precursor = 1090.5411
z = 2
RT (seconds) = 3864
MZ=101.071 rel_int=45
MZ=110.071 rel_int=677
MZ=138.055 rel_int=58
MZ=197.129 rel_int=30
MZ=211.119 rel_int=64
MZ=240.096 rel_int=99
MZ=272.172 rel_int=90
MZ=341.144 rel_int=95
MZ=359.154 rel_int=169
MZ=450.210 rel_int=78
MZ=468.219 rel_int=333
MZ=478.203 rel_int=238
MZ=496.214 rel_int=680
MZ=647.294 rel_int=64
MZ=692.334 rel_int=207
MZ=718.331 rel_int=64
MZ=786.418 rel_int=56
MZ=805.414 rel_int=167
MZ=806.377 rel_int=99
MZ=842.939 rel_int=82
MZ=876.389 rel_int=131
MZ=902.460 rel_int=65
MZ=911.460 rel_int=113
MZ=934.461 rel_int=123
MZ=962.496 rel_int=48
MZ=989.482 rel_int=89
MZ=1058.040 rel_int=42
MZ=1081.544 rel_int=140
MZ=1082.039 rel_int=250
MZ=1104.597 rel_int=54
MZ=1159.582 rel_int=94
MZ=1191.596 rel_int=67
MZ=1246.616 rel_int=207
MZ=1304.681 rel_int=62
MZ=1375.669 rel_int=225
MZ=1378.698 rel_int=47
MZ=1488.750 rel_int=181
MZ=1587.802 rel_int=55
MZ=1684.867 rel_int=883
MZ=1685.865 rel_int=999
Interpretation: (+42.01)-SQTHPVLESGLLASAGC(+57.02)SAPR, probability 0.99
PTMs: acetylation on the N-terminus and carbamidomethylation on C17
Intensity explained: 92%
Backbone bonds with an ion: 12 of 20
Taxon: Homo sapiens
Marked peaks: 101.071 imm Q; 110.071 imm H; 197.129 internal-PV; 240.096 b2-H2O; 272.172 y2; 341.144 b3-H2O; 359.154 b3; 468.219 a4; 478.203 b4-H2O; 496.214 b4; 647.294 y6; 692.334 b6; 718.331 y7; 805.414 b7; 842.939 y17^2; 876.389 y9; 902.460 y18-H2O^2; 911.460 y18^2; 934.461 b8; 989.482 y10; 1081.544 prec-H2O^2; 1082.039 prec-NH3^2; 1159.582 y12; 1191.596 b11; 1246.616 y13; 1304.681 b12; 1375.669 y14; 1488.750 y15; 1587.802 y16; 1684.867 y17; 1685.865 y17+i

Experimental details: The sample was sourced from Homo sapiens. Sample conditions: extract: whole proteome; method: triplex SILAC (light/medium/heavy), basic reversed-phase fractionation, Q Exactive; silac mix: light lenalidomide 1 uM, medium lenalidomide 10 uM, heavy DMSO; fraction: 11. Peptide fragmentation: HCD.